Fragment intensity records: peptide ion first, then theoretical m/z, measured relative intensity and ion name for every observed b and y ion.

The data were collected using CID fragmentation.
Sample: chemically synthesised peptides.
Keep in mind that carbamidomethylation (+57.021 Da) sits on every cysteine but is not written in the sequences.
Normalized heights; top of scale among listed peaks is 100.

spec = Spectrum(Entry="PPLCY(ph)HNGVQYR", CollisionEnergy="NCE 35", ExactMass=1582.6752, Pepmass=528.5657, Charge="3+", peakList=[(743.818, 100, "y11++"), (510.194, 76, "b8++"), (481.683, 48, "b7++"), (424.662, 41, "b6++"), (736.374, 38, "y6+"), (466.241, 29, "y3+"), (622.331, 29, "y5+"), (695.292, 18, "y10++"), (623.757, 16, "b10++"), (848.316, 14, "b6+"), (638.750, 12, "y9++"), (559.728, 11, "b9++"), (368.690, 10, "y6++"), (565.309, 9, "y4+"), (175.119, 8, "y1+"), (338.182, 7, "y2+"), (468.228, 6, "b4+"), (705.289, 4, "b11++"), (233.624, 3, "y3++"), (437.220, 3, "y7++"), (558.735, 3, "y8++"), (711.257, 3, "b5+"), (169.595, 2, "y2++"), (195.113, 2, "b2+"), (308.197, 2, "b3+"), (873.433, 2, "y7+"), (283.158, 1, "y4++")])

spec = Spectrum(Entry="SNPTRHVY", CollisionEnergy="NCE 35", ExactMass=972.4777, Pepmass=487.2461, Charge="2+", peakList=[(386.709, 100, "y6++"), (396.709, 93, "b7++"), (772.410, 46, "y6+"), (693.343, 29, "b6+"), (202.082, 14, "b2+"), (347.175, 13, "b6++"), (281.150, 9, "y2+"), (182.081, 8, "y1+"), (792.411, 8, "b7+"), (443.730, 5, "y7++"), (556.284, 5, "b5+"), (675.357, 5, "y5+"), (418.208, 4, "y3+"), (574.310, 4, "y4+"), (338.182, 3, "y5++")])

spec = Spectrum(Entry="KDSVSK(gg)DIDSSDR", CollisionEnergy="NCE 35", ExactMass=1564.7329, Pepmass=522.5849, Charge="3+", peakList=[(579.237, 100, "y5+"), (464.210, 36, "y4+"), (494.259, 36, "b8++"), (692.321, 17, "y6+"), (437.717, 16, "b7++"), (430.230, 15, "b4+"), (719.326, 13, "y12++"), (551.772, 12, "b9++"), (568.763, 12, "y9++"), (807.348, 11, "y7+"), (874.427, 8, "b7+"), (377.178, 7, "y3+"), (244.129, 6, "b2+"), (380.203, 5, "b6++"), (346.664, 4, "y6++"), (696.318, 4, "b12++"), (759.400, 4, "b6+"), (175.119, 3, "y1+"), (331.161, 3, "b3+"), (595.288, 3, "b10++"), (661.813, 3, "y11++"), (290.146, 2, "y2+"), (638.804, 2, "b11++"), (618.297, 1, "y10++")])

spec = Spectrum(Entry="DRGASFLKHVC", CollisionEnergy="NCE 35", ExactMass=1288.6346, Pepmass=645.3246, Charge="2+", peakList=[(556.304, 100, "b10++"), (875.473, 64, "b8+"), (587.811, 58, "y10++"), (415.176, 29, "y3+"), (747.378, 14, "b7+"), (1012.532, 11, "b9+"), (278.117, 9, "y2+"), (506.770, 6, "b9++"), (543.271, 5, "y4+"), (634.294, 5, "b6+"), (1018.514, 3, "y9+"), (272.135, 2, "b2+"), (487.226, 2, "b5+"), (656.355, 2, "y5+"), (803.423, 2, "y6+"), (1111.601, 2, "b10+"), (400.194, 1, "b4+")])

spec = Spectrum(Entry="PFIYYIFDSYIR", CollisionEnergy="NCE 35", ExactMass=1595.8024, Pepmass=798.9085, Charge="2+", peakList=[(1076.541, 100, "y8+"), (1239.604, 92, "y9+"), (913.478, 83, "y7+"), (538.298, 69, "y4+"), (684.339, 64, "b5+"), (653.325, 43, "y5+"), (1352.688, 40, "y10+"), (358.213, 30, "b3+"), (521.276, 25, "b4+"), (1059.519, 21, "b8+"), (944.492, 20, "b7+"), (245.128, 18, "b2+"), (451.266, 9, "y3+"), (1146.551, 5, "b9+"), (1422.698, 5, "b11+"), (288.203, 3, "y2+"), (1309.614, 3, "b10+"), (1499.757, 3, "y11+"), (620.306, 2, "y9++"), (676.848, 2, "y10++"), (750.382, 2, "y11++")])

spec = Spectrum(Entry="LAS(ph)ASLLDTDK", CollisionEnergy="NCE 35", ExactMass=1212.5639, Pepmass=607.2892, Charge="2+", peakList=[(791.415, 100, "y7+"), (478.214, 89, "y4+"), (1029.450, 68, "y9+"), (591.298, 64, "y5+"), (704.383, 45, "y6+"), (862.452, 31, "y8+"), (363.187, 30, "y3+"), (185.128, 17, "b2+"), (352.127, 14, "b3+"), (851.391, 14, "b8+"), (550.747, 12, "y10++"), (1100.487, 10, "y10+"), (262.140, 8, "y2+"), (510.196, 7, "b5+"), (736.364, 7, "b7+"), (1067.466, 7, "b10+"), (515.229, 5, "y9++"), (296.153, 3, "y5++"), (423.164, 3, "b4+"), (352.695, 2, "y6++"), (623.280, 2, "b6+"), (952.439, 2, "b9+")])

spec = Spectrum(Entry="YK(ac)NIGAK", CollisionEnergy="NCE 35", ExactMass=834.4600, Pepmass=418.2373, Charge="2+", peakList=[(502.298, 100, "y5+"), (334.176, 38, "b2+"), (672.404, 34, "y6+"), (147.113, 15, "y1+"), (275.171, 15, "y3+"), (388.255, 15, "y4+"), (448.219, 9, "b3+"), (689.362, 8, "b6+"), (561.303, 7, "b4+"), (218.150, 4, "y2+"), (618.325, 4, "b5+"), (336.706, 3, "y6++"), (345.184, 1, "b6++")])

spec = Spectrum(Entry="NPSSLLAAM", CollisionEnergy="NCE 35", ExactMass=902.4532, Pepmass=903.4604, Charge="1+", peakList=[(754.409, 100, "b8+"), (683.372, 42, "b7+"), (612.335, 18, "b6+"), (499.251, 5, "b5+"), (789.417, 3, "y8+"), (605.333, 2, "y6+"), (692.365, 2, "y7+")])

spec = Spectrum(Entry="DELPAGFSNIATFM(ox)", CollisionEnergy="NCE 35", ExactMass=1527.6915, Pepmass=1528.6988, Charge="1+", peakList=[(1171.545, 100, "y11+"), (1363.653, 83, "b13+"), (1044.500, 58, "b10+"), (1115.537, 39, "b11+"), (1216.584, 29, "b12+"), (1284.629, 26, "y12+"), (1003.455, 12, "y9+"), (799.365, 9, "y7+"), (931.416, 8, "b9+"), (712.333, 5, "y6+"), (730.341, 3, "b7+"), (946.434, 3, "y8+"), (598.291, 2, "y5+"), (817.373, 2, "b8+"), (1413.672, 2, "y13+"), (1074.492, 1, "y10+")])

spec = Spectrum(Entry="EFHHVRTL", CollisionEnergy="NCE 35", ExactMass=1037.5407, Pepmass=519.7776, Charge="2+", peakList=[(381.722, 100, "y6++"), (625.378, 72, "y5+"), (488.319, 52, "y4+"), (455.256, 37, "y7++"), (389.251, 33, "y3+"), (414.177, 28, "b3+"), (454.230, 27, "b7++"), (313.193, 11, "y5++"), (650.305, 11, "b5+"), (551.236, 10, "b4+"), (403.706, 8, "b6++"), (762.437, 6, "y6+"), (233.150, 3, "y2+"), (325.656, 2, "b5++"), (806.406, 2, "b6+"), (907.453, 1, "b7+")])

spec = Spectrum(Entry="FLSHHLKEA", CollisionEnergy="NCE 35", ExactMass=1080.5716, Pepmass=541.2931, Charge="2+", peakList=[(496.769, 100, "b8++"), (460.277, 32, "y4+"), (432.248, 29, "b7++"), (863.489, 23, "b7+"), (411.217, 22, "y7++"), (821.426, 20, "y7+"), (735.394, 15, "b6+"), (597.336, 12, "y5+"), (347.193, 11, "y3+"), (485.251, 11, "b4+"), (467.759, 10, "y8++"), (622.310, 8, "b5+"), (261.160, 7, "b2+"), (348.192, 6, "b3+"), (367.701, 5, "y6++"), (734.394, 5, "y6+"), (219.098, 4, "y2+"), (243.129, 2, "b4++"), (299.171, 2, "y5++"), (311.658, 2, "b5++")])